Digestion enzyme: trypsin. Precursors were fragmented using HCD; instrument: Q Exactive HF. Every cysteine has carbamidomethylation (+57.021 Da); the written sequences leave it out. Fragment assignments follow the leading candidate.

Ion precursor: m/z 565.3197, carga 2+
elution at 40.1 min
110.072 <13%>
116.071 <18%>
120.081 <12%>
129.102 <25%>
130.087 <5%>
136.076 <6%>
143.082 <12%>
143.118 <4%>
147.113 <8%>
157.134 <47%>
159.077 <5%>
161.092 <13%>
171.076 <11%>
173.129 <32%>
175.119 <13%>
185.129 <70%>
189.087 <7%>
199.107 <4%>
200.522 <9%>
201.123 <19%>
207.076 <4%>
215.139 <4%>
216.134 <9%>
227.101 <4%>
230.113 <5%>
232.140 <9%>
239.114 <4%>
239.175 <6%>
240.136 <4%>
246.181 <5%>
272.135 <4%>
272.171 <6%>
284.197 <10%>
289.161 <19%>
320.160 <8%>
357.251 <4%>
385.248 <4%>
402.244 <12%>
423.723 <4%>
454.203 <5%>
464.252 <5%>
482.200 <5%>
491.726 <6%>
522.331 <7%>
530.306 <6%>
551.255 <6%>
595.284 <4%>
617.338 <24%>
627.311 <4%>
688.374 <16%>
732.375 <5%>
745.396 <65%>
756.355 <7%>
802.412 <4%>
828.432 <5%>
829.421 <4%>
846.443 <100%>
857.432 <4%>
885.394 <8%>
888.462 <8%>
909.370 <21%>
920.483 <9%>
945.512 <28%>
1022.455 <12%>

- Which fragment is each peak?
  175.12	y1
232.14	y2
402.24	y4
530.31	y5
617.34	y6
688.37	y7
745.40	y8
846.44	y9
423.72	y9 2+
945.51	y10
185.13	b2
284.20	b3
385.25	b4
828.43	y9-H2O
829.42	y9-NH3
464.25	y10-H2O 2+
157.13	a2
357.25	a4
159.08	int TG
173.13	int VT-CO
201.12	int VT
230.11	int TGA

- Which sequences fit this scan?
  ALVTGASQGIGR
ID confidence: 98%

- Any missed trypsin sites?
  Zero missed sites.

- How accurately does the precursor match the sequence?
  The mass error is -0.2 ppm, as the calculated m/z is 565.3198.

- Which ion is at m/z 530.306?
  At m/z 530.306: y5, corresponding to the last 5 residues (QGIGR), charge 1+.